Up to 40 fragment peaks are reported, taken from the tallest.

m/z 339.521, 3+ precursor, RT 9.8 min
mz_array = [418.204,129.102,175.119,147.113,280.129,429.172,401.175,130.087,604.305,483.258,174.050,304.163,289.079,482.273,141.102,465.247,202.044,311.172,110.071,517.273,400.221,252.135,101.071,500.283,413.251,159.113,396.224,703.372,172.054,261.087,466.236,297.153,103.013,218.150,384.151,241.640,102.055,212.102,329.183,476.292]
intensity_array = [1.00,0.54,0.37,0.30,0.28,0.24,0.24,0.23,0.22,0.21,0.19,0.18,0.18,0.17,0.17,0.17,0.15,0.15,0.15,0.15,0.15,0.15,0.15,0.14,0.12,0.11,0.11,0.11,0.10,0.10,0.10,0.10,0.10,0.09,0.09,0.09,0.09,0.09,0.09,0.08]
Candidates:
1) QK[Carbamidomethyl]VSVNER (55%)
2) [Carbamidomethyl]-QKVSVNER (15%)
Measured neutral mass: 1015.541 Da
Peaks accounted for under the best match:
  101.071 a1+
  102.055 imm. E
  175.119 y1+
  241.640 b4-H2O++
  297.153 b2-NH3+
  304.163 y2+
  396.224 b3-NH3+
  400.221 int VSVN
  401.175 y3-NH3+
  413.251 b3+
  418.204 y3+
  482.273 b4-H2O+
  483.258 b4-NH3+
  500.283 b4+
  517.273 y4+
  604.305 y5+
  703.372 y6+

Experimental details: The sample derives from Homo sapiens. Protease for the digest: trypsin. The fragmentation method was HCD.